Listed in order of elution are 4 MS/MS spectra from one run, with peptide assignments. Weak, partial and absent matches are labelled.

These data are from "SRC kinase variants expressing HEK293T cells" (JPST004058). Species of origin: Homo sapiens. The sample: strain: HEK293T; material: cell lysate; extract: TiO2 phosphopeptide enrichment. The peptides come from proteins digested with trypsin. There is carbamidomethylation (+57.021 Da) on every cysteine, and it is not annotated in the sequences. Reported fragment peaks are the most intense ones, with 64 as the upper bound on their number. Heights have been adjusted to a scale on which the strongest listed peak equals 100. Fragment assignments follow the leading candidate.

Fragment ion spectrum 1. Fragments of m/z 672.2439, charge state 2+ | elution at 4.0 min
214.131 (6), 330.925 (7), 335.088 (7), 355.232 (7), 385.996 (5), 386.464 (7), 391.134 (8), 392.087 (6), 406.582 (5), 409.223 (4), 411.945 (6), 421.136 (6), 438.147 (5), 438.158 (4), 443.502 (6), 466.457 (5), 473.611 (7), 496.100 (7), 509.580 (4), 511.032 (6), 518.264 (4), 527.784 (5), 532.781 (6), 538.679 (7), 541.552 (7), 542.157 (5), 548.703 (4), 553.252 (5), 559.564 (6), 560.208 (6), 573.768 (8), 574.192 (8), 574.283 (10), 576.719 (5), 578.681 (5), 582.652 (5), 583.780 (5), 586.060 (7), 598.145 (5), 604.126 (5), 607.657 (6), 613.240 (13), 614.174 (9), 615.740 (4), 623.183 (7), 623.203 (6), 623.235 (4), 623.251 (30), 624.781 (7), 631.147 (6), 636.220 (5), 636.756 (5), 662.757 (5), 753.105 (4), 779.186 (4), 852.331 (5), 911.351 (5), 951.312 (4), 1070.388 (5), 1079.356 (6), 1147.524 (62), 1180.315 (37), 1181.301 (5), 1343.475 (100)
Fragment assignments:
ion	m/z
precursor-H3PO4++	623.251
precursor	1343.475
Sequences that fit:
#1 ERS(+79.97)DY(+79.97)DRSR	25%
#2 ERSDY(+79.97)DRS(+79.97)R	20%
#3 ERS(+79.97)DYDRS(+79.97)R	15%

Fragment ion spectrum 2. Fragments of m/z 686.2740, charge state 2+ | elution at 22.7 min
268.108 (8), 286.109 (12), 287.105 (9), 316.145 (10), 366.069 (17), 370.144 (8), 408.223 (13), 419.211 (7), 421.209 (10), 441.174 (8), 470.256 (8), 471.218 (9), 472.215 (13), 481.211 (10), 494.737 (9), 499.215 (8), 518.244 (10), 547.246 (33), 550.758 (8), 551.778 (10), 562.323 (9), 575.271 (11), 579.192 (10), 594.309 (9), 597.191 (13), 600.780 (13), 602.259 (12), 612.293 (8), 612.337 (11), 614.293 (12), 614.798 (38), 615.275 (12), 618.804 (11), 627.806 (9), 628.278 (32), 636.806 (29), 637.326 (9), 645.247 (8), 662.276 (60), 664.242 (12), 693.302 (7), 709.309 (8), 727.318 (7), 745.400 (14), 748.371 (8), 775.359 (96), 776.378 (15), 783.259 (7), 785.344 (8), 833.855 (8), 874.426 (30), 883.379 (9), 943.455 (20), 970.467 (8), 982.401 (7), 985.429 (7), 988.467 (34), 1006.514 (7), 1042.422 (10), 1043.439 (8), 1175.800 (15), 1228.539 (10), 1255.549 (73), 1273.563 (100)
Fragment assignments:
ion	m/z
b3-H2O	366.069
y9++	494.737
b5-H3PO4	499.215
y5	547.246
b5	597.191
b6-H3PO4	612.293
y6-NH3	645.247
y6	662.276
b7-H3PO4	727.318
y7	775.359
y8	874.426
y9	988.467
b10-H3PO4	1042.422
Sequences that fit:
#1 S(+79.97)SENVLDEEGGR	75%
#2 SS(+79.97)ENVLDEEGGR	25%

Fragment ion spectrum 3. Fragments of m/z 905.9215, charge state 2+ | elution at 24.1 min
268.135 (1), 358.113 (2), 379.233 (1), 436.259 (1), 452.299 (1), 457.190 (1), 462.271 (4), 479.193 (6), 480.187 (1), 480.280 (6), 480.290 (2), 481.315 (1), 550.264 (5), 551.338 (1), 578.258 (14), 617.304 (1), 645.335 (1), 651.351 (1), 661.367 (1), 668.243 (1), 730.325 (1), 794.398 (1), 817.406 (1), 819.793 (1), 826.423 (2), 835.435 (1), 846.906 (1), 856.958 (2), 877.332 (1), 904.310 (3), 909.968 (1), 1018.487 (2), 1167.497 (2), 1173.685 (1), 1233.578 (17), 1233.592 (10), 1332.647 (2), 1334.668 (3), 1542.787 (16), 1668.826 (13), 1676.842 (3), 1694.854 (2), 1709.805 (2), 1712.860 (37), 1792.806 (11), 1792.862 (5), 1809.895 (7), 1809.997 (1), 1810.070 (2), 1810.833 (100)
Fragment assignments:
ion	m/z
b4	479.193
b5-H3PO4	480.280
a5	550.264
b5	578.258
y11++	617.304
y6	661.367
y9	1018.487
y11	1233.578
y12	1332.647
y14	1542.787
y15	1709.805
precursor	1810.833
Sequences that fit:
#1 TS(+79.97)PLVSQNNEQGSTLR	80%
#2 T(+79.97)SPLVSQNNEQGSTLR	10%

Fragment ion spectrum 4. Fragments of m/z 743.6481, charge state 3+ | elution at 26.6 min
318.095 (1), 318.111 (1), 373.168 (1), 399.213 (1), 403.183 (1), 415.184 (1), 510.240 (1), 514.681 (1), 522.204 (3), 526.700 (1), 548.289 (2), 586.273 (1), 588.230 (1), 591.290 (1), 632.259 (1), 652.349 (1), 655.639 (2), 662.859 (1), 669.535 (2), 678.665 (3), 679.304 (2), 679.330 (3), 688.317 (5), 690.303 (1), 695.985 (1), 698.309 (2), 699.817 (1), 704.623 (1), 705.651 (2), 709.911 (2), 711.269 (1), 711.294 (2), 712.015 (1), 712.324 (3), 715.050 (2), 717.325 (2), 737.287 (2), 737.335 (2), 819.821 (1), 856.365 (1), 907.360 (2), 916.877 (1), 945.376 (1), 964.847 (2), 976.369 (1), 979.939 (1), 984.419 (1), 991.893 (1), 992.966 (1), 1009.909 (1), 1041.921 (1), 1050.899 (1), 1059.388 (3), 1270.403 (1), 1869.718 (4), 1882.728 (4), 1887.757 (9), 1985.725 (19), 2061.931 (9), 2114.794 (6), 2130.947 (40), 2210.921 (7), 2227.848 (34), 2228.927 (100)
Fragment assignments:
ion	m/z
b11-H3PO4++	548.289
y5	591.290
y6-H2O	688.317
b14++	819.821
b8	856.365
b18++	1041.921
b16	1882.728
y18	2061.931
precursor	2228.927
Sequences that fit:
#1 S(+79.97)PPRPSPGSLHY(+79.97)SDEDVTK	40%
#2 S(+79.97)PPRPSPGSLHYS(+79.97)DEDVTK	30%
#3 SPPRPS(+79.97)PGSLHYS(+79.97)DEDVTK	5%
#4 SPPRPS(+79.97)PGSLHY(+79.97)SDEDVTK	5%